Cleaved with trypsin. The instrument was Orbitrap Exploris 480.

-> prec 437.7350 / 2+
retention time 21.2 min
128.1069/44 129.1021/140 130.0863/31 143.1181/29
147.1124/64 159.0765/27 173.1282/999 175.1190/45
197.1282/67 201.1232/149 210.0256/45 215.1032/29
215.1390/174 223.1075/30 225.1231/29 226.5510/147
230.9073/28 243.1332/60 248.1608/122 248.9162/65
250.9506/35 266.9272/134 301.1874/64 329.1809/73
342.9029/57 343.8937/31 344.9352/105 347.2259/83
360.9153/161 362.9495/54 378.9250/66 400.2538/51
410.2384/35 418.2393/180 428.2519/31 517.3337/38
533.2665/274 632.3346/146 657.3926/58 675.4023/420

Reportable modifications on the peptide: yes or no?
Modifications to report: none.

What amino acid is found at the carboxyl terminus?
It is arginine (R).

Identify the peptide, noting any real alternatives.
ELVDAATR [almost certain]

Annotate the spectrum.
{"175.1190": "y1", "418.2393": "y4", "533.2665": "y5", "632.3346": "y6", "243.1332": "b2", "225.1231": "b2-H2O", "215.1390": "a2"}

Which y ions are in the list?
y1, y4, y5 and y6.

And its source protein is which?
FAD/NAD(P)-binding domain-containing protein (DAEQUDRAFT_810567, A0A165RG05, Daedalea quercina), residues 241 to 248 (other genes whose proteins hold it: 1).

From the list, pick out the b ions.
b2.